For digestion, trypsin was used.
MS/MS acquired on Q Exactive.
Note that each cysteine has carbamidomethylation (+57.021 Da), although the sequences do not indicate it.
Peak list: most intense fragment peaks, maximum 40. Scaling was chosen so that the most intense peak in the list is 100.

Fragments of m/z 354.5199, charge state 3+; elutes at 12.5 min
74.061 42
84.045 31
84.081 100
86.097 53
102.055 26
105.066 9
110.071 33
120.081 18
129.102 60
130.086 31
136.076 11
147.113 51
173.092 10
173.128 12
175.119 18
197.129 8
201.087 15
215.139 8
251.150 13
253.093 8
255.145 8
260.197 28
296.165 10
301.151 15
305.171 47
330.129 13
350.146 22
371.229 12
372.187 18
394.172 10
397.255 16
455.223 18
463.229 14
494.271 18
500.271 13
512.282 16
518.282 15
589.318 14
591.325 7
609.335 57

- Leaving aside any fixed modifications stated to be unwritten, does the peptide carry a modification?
  No, there is none to report.

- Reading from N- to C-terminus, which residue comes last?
  Lysine (K).

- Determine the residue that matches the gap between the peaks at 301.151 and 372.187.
  The two peaks differ by 71.036; this matches alanine (A), residue mass 71.037.

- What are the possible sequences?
  KGDATAEEIK - secure

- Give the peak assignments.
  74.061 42 y1 2+
84.045 31 immonium E-H2O
84.081 100 immonium K-NH3
86.097 53 immonium L/I
102.055 26 immonium E
105.066 9 ?
110.071 33 ?
120.081 18 ?
129.102 60 y1-H2O
130.086 31 y1-NH3
136.076 11 ?
147.113 51 y1
173.092 10 ?
173.128 12 ?
175.119 18 ?
197.129 8 ?
201.087 15 ?
215.139 8 ?
251.150 13 ?
253.093 8 ?
255.145 8 ?
260.197 28 y2
296.165 10 ?
301.151 15 b3
305.171 47 ?
330.129 13 AEE internal
350.146 22 ?
371.229 12 y3-H2O
372.187 18 b4
394.172 10 ?
397.255 16 ?
455.223 18 b5-H2O
463.229 14 ?
494.271 18 ?
500.271 13 y4-H2O
512.282 16 ?
518.282 15 y4
589.318 14 y5
591.325 7 ?
609.335 57 ?

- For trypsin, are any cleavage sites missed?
  Cleavage did not occur after K1; the total is 1.

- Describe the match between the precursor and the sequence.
  The m/z calculates to 354.5206, so the error is -2.1 ppm.

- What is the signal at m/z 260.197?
  m/z 260.197 is y2: the last 2 residues (IK), charge 1+.